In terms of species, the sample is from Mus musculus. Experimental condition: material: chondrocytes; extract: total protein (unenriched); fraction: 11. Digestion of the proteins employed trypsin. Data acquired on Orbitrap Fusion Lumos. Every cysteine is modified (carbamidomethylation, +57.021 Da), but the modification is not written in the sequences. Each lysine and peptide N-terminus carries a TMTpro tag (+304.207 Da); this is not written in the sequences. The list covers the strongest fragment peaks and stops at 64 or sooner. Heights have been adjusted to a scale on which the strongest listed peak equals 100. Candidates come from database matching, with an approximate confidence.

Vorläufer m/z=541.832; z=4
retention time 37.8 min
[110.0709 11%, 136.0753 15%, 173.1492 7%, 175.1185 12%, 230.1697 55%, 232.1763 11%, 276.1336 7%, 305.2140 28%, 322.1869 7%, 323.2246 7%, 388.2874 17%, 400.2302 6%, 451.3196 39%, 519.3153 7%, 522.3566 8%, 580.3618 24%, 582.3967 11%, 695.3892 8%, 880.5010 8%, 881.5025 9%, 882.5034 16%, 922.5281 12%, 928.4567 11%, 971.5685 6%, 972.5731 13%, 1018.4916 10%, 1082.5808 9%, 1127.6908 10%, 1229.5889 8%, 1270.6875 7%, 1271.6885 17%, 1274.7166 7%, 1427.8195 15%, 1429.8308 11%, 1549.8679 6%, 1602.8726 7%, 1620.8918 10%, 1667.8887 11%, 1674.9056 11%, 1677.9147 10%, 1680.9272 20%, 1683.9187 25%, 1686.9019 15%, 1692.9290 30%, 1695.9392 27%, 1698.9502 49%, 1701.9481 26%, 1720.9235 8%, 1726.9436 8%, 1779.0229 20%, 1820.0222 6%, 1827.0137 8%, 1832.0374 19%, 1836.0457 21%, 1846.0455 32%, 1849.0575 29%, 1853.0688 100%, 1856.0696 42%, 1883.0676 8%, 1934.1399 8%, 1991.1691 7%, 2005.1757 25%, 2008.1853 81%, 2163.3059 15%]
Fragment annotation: 305.21 is whole tag, 451.32 is y1, 519.32 is b4 2+, 580.36 is y2, 695.39 is y3, 1127.69 is y4
Candidate sequences:
- KANDKDEK (confidence 0.90)
Formula: C70[13C]28H166N16[15N]8O28; Calculated monoisotopic mass: 2163.3006 Da; Explained intensity: 10%; Bonds covered: 4 of 7; Protein: Serrate RNA effector molecule homolog (Srrt, Q99MR6); Protein's organism: Mus musculus; Neutral mass: 2163.299 Da; Order not fixed by the main ion series: K1-D4